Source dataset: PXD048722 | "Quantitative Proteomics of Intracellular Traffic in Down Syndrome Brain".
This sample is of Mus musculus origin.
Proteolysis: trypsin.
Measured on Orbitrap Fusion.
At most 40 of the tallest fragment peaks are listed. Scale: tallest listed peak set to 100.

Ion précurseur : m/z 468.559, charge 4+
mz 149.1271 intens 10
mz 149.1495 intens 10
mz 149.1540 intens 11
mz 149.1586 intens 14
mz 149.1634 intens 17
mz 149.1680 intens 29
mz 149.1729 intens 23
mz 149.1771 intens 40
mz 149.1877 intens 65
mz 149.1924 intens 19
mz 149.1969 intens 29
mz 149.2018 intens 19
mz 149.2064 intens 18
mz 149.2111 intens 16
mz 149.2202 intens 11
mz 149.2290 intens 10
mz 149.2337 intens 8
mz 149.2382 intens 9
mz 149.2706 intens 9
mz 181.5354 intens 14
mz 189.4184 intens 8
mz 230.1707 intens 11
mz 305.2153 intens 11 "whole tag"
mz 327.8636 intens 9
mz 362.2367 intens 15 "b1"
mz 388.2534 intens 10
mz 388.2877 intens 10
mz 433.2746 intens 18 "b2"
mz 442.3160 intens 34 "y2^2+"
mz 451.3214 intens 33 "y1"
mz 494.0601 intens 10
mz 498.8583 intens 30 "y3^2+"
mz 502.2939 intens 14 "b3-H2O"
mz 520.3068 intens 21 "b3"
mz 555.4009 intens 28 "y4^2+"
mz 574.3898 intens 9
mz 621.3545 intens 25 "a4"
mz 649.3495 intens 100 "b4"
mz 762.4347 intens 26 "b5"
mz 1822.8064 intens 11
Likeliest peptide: [TMTpro]-GASEIILK[TMTpro]K[TMTpro] (about even, 50%); alternatively [TMTpro]-GASEILLK[TMTpro]K[TMTpro] (about even, 50%)
These differ only by I and L, which have the same mass.
Observed mass: 1870.207 Da